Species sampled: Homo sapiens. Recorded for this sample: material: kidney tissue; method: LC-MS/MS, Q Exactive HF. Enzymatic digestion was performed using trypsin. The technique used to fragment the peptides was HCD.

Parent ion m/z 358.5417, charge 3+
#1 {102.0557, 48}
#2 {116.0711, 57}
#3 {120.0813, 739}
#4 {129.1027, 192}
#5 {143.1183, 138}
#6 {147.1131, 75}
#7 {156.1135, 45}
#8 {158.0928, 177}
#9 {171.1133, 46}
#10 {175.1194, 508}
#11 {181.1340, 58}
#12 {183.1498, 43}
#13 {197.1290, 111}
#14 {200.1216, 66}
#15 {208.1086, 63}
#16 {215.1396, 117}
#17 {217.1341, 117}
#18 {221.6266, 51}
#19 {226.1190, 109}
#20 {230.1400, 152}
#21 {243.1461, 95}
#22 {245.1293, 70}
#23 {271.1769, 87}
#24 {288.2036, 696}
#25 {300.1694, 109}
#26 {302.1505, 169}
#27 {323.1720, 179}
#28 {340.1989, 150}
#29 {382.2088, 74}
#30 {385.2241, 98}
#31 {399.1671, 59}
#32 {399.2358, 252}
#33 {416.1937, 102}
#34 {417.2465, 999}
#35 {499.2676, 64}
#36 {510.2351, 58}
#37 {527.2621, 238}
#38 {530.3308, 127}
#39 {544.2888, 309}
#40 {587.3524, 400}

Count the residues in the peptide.
9 residues long.

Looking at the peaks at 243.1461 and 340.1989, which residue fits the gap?
gap=97.0528; residue=proline (P); residue mass=97.0528

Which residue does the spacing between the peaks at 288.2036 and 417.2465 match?
The interval measures 129.0429 and matches glutamate (E), residue mass 129.0426.

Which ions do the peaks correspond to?
y(1) = 175.1194, y(2) = 288.2036, y(3) = 417.2465, y(4) = 530.3308, y(5) = 587.3524, b(2) = 243.1461, b(3) = 340.1989, b(5) = 544.2888, y(1)-NH3 = 158.0928, y(2)-NH3 = 271.1769, y(3)-H2O = 399.2358, y(3)-H2O++ = 200.1216, b(2)-NH3 = 226.1190, b(3)-NH3 = 323.1720, b(5)-NH3 = 527.2621, int. GI-CO = 143.1183, int. GI = 171.1133, int. PF-CO = 217.1341, int. PF = 245.1293, int. PFG = 302.1505, int. NPFG = 416.1937, imm. E = 102.0557, imm. F = 120.0813

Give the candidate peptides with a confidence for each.
KNPFGIEIR - 0.99

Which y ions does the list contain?
y1, y2, y3, y4 and y5.

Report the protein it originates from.
Maltase-glucoamylase (MGAM, O43451), residues 1089 to 1097.